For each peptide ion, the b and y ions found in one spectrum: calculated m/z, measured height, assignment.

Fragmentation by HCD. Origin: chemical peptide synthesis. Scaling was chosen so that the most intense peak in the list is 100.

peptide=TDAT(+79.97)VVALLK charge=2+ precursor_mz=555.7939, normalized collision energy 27
• 147.113 49 y1
• 217.082 100 b2
• 260.197 24 y2
• 288.119 18 b3
• 373.281 15 y3
• 444.318 36 y4
• 447.757 12 y8^2
• 469.133 7 b4
• 505.270 8 y9^2
• 543.386 96 y5
• 642.455 37 y6
• 823.469 23 y7
• 894.506 44 y8
• 1009.533 15 y9

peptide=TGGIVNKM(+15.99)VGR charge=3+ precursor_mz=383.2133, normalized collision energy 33
• 159.076 86 b2
• 175.119 69 y1
• 216.098 47 b3
• 232.140 45 y2
• 303.673 24 y5^2
• 329.182 18 b4
• 331.209 71 y3
• 360.695 51 y6^2
• 410.229 49 y7^2
• 466.771 10 y8^2
• 478.244 69 y4
• 523.792 33 y10^2
• 606.339 47 y5
• 720.382 100 y6
• 819.451 55 y7

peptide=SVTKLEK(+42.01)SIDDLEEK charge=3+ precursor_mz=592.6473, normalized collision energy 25
• 147.113 1 y1
• 187.108 14 b2
• 276.155 3 y2
• 405.198 1 y3
• 414.745 3 b7^2
• 431.214 2 y7^2
• 458.261 3 b8^2
• 518.282 2 y4
• 529.334 1 b5
• 559.782 3 y9^2
• 633.309 5 y5
• 658.377 3 b6
• 680.846 1 y11^2
• 744.893 4 y12^2
• 748.336 28 y6
• 795.417 100 y13^2
• 828.483 3 b7
• 844.951 2 y14^2
• 861.420 8 y7
• 915.515 6 b8
• 948.452 12 y8
• 1118.558 1 y9
• 1247.600 1 y10
• 1360.684 2 y11

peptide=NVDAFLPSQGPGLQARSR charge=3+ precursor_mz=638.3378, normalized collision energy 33
• 175.119 10 y1
• 214.119 17 b2
• 262.151 1 y2
• 329.146 10 b3
• 400.183 4 b4
• 442.757 3 y8^2
• 471.267 3 y9^2
• 535.297 3 y10^2
• 547.251 3 b5
• 578.813 5 y11^2
• 627.339 100 y12^2
• 683.881 33 y13^2
• 757.415 32 y14^2
• 792.934 43 y15^2
• 850.447 95 y16^2
• 884.506 2 y8
• 941.528 3 y9
• 1069.586 1 y10
• 1253.671 4 y12